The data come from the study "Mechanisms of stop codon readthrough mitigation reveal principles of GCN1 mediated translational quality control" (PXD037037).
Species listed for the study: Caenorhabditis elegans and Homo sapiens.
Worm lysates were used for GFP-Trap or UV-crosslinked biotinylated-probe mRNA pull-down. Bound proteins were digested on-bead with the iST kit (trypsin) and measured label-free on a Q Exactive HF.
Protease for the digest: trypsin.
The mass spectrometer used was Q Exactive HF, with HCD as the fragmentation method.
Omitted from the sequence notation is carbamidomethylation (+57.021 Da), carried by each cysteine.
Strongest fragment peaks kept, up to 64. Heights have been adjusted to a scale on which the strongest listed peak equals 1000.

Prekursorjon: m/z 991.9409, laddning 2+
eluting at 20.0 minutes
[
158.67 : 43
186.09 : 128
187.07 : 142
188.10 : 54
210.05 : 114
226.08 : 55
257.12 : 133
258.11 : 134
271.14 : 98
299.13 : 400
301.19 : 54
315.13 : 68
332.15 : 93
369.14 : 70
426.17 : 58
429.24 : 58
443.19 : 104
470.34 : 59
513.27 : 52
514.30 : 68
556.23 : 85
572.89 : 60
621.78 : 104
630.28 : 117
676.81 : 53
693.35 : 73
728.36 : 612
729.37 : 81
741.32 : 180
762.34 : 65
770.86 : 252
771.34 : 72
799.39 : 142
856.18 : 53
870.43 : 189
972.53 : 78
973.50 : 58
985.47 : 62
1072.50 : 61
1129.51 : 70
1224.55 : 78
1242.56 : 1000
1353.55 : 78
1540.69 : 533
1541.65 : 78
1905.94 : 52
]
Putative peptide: GEAGQP[Oxidation]GQP[Oxidation]GSDAAP[Oxidation]GEQGPK (75%); or something unlisted (25%)
Measured neutral mass: 1981.867 Da
Annotated peaks: 186.09 int(GQ) | 187.07 b2 | 257.12 int(AGQ) | 258.11 b3 | 299.13 int(GQP[Oxidation]) | 301.19 y3 | 315.13 b4 | 426.17 b5-NH3 | 429.24 y4 | 443.19 b5 | 556.23 b6 | 621.78 y13(2+) | 676.81 y14-H2O(2+) | 728.36 y7 | 741.32 b8 | 762.34 y16-NH3(2+) | 770.86 y16(2+) | 799.39 y8 | 870.43 y9 | 985.47 y10 | 1072.50 y11 | 1129.51 y12 | 1224.55 y13-H2O | 1242.56 y13 | 1540.69 y16